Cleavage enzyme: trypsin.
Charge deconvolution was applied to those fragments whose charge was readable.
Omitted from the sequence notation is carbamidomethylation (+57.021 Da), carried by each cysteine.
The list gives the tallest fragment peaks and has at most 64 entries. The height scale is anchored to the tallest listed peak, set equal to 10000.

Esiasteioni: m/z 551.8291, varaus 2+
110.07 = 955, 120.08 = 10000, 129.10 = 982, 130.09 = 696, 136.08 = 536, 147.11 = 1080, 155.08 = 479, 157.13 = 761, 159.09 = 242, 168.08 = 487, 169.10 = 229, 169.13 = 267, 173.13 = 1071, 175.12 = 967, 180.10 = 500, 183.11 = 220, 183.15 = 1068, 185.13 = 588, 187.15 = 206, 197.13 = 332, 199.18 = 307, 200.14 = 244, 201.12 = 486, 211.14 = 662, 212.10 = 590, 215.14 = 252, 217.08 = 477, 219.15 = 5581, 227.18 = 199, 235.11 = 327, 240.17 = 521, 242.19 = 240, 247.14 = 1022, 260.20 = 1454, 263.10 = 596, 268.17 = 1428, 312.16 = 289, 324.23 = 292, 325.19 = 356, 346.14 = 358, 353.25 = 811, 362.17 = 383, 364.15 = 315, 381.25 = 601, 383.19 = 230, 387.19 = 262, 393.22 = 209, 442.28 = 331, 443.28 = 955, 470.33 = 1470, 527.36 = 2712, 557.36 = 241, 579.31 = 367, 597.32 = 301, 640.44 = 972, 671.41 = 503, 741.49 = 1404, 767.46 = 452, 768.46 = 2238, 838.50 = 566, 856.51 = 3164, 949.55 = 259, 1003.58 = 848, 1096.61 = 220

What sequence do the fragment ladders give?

The 2+ precursor at m/z 551.8291 corresponds to a neutral mass of 1101.644 Da.

The y ions, taken from the C-terminus, build up from water plus a proton (19.018):
y1 147.11: +128.09 = K
y2 260.20: +113.09 = L/I
y4 470.33: +210.13 = a gap that fits L/I + P (order open)
y5 527.36: +57.03 = G
y6 640.44: +113.08 = L/I
y7 741.49: +101.05 = T
y8 856.51: +115.02 = D
y9 1003.58: +147.07 = F
Last y ion to whole peptide (MH+): 99.07 = V

b series from the N-terminal end, starting value H+ (1.007):
b2 247.14: +246.13 = a gap that fits F + V (order open)
b3 362.17: +115.03 = D

Result: VFDTLG[210.13]LK, incomplete where a mass is shown. Any L could be I.

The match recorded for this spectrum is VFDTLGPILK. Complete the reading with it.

PI accounts for the 210.13 gap (calc. 210.137).
Whole peptide: calculated 1101.643 Da, measured 1101.644.

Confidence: very high, 99%
Labelled peaks:
Imm-F 120.08
a2 219.15
y8 856.51
y5 527.36
y4 470.33
y2 260.20
int(LGP) 268.17
y7 741.49
y1 147.11
int(PI-CO) 183.15
b2 247.14
y1-H2O 129.10
y6 640.44
y9 1003.58
y1-NH3 130.09
int(PI) 211.14
int(LGPI) 381.25
int(FD) 263.10
y8-H2O 838.50
int(GP) 155.08
int(DT) 217.08
b3 362.17
int(FDT-H2O) 346.14
int(TL-H2O) 197.13
int(FD-CO) 235.11
int(FDT) 364.15
int(IL-CO) 199.18
int(PIL) 324.23
int(DTLG) 387.19
int(TL) 215.14
y2-H2O 242.19
int(TL-CO) 187.15
int(IL) 227.18